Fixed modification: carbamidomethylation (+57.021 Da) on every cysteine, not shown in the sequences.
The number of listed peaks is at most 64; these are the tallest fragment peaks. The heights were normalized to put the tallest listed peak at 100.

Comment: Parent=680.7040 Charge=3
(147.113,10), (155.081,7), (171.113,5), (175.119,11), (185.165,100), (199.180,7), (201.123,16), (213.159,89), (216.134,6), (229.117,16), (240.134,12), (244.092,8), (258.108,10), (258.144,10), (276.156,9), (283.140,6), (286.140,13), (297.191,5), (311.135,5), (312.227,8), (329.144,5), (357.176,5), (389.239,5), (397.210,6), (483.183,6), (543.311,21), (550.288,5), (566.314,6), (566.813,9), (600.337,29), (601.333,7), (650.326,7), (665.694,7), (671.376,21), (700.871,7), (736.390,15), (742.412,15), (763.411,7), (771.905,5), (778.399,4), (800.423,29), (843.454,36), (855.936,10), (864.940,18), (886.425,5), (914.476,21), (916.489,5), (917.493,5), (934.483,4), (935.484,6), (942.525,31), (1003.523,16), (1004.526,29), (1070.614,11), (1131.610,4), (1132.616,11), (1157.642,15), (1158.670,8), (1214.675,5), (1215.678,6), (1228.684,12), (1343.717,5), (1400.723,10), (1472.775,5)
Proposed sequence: VLVEGAAGDASKVTAAGPGLEK
Probability: 99%
Next best: none
Calculated monoisotopic mass: 2039.0899 Da; Backbone bonds with an ion: 19 of 21; Protein: Uncharacterized protein (DPMN_118122, A0A9D4JN80); Position in protein: 145-166; Neutral mass: 2039.090 Da; Order not fixed by the main ion series: V1-L2, P18-G19
Assignments:
m/z 185.165: a2+
m/z 213.159: b2+
m/z 843.454: y9+
m/z 942.525: y10+
m/z 600.337: y6+
m/z 800.423: y18++
m/z 671.376: y7+
m/z 543.311: y5+
m/z 914.476: y20++
m/z 864.940: y19++
m/z 201.123: internal-VT
m/z 229.117: internal-VE
m/z 742.412: y8+
m/z 736.390: y16++
m/z 1157.642: y12+
m/z 286.140: internal-VEG
m/z 1228.684: y13+
m/z 1070.614: y11+
m/z 258.144: y2-H2O+
m/z 147.113: y1+
m/z 258.108: internal-EGA
m/z 855.936: y19-H2O++
m/z 1400.723: y15+
m/z 276.156: y2+
m/z 312.227: b3+
m/z 244.092: internal-AGD
m/z 155.081: internal-GP
m/z 700.871: y15++
m/z 216.134: internal-SK
m/z 283.140: internal-AGPG
m/z 397.210: internal-PGLE
m/z 389.239: y3+
m/z 771.905: y17++
m/z 1343.717: y14+
m/z 171.113: internal-GL
m/z 357.176: internal-VEGA
m/z 329.144: internal-EGAA

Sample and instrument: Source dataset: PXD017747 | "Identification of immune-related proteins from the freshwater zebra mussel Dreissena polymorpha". Source organism: Dreissena polymorpha. Digestion: trypsin. Mass spectrometer: Q Exactive HF.